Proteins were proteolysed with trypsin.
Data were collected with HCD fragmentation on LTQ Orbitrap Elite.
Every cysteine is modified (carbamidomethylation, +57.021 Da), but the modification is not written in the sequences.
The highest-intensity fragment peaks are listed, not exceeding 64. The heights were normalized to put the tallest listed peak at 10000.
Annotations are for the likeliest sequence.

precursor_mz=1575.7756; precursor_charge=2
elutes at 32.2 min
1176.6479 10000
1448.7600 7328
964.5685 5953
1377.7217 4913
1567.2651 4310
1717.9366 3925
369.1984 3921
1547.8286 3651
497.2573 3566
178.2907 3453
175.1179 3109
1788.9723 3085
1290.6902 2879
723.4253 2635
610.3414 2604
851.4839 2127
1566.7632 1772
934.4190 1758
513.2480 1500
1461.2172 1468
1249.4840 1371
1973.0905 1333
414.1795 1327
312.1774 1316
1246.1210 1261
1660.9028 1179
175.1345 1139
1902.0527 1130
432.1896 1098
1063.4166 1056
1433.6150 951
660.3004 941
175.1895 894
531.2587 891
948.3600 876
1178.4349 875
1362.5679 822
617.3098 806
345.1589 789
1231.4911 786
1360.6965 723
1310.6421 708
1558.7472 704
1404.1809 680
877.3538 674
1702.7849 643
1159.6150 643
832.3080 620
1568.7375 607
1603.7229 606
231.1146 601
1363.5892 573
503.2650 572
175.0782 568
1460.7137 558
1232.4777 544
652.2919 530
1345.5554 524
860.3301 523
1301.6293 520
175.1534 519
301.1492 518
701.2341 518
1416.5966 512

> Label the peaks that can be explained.
175.1179 [y1 +R] | 312.1774 [y2 +H] | 369.1984 [y3 +G] | 497.2573 [y4 +Q] | 610.3414 [y5 +L] | 723.4253 [y6 +L] | 851.4839 [y7 +Q] | 964.5685 [y8 +L] | 1176.6479 [y10 +PD] | 1290.6902 [y11 +N] | 1377.7217 [y12 +S] | 1448.7600 [y13 +A] | 1547.8286 [y14 +V] | 1660.9028 [y15 +L] | 1717.9366 [y16 +G] | 1788.9723 [y17 +A] | 1902.0527 [y18 +L] | 1973.0905 [y19 +A] | 1246.1210 [y24^2+] | 1310.6421 [y25^2+ +E] | 1460.7137 [y28^2+ +NSV] | 231.1146 [b2 +MV] | 345.1589 [b3 +N] | 432.1896 [b4 +S] | 531.2587 [b5 +V] | 660.3004 [b6 +E] | 877.3538 [b8 +GC] | 1063.4166 [b10 +AD] | 1178.4349 [b11 +D] | 1249.4840 [b12 +A] | 1362.5679 [b13 +L] | 1433.6150 [b14 +A] | 1702.7849 [b17 +GLV] | 1159.6150 [y10-NH3] | 1360.6965 [y12-NH3] | 1301.6293 [y25-H2O^2+] | 414.1795 [b4-H2O] | 513.2480 [b5-H2O] | 860.3301 [b8-NH3] | 503.2650 [a5] | 1566.7632 [p-H2O^2+] | 1567.2651 [p-NH3^2+] | 301.1492 [VNS internal] | 1461.2172 [y28^2+ isotope]

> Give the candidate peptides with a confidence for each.
* MVNSVEGCADDALAGLVASNPDLQLLQGHR (confidence 99%)